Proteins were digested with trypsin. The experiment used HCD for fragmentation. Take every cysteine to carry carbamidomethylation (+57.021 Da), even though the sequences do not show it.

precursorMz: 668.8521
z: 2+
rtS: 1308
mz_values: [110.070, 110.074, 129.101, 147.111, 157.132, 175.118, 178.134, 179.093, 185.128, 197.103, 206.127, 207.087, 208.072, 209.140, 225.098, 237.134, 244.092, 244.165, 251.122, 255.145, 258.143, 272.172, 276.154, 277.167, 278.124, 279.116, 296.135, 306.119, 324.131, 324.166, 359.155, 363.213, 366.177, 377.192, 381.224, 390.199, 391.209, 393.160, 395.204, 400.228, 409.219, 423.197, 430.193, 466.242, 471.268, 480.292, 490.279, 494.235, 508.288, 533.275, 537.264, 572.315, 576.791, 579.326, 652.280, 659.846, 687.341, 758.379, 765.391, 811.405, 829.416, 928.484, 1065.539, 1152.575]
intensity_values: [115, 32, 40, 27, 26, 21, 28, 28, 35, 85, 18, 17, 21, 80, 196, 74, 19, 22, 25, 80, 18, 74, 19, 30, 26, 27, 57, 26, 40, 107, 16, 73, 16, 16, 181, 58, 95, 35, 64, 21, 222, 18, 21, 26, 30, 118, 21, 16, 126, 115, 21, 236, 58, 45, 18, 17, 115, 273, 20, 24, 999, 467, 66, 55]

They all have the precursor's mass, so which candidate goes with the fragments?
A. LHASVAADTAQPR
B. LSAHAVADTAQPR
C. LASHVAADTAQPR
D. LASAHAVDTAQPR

LASHVAADTAQPR, choice C.

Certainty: 99%
Assignments:
110.070: imm. H
157.132: a2
175.118: y1
185.128: b2
197.103: int SH-CO
207.087: int SH-H2O
209.140: int HV-CO
225.098: int SH
237.134: int HV
244.165: a3
255.145: y2-NH3
272.172: y2
278.124: int ASH-H2O
296.135: int ASH
324.166: int SHV
359.155: int AADT
381.224: a4
391.209: b4-H2O
395.204: int ASHV
400.228: y3
409.219: b4
471.268: y4
480.292: a5
490.279: b5-H2O
508.288: b5
533.275: b11 2+
572.315: y5
576.791: y11 2+
579.326: b6
659.846: p-H2O 2+
687.341: y6
758.379: y7
765.391: b8
811.405: y8-H2O
829.416: y8
928.484: y9
1065.539: b11
1152.575: y11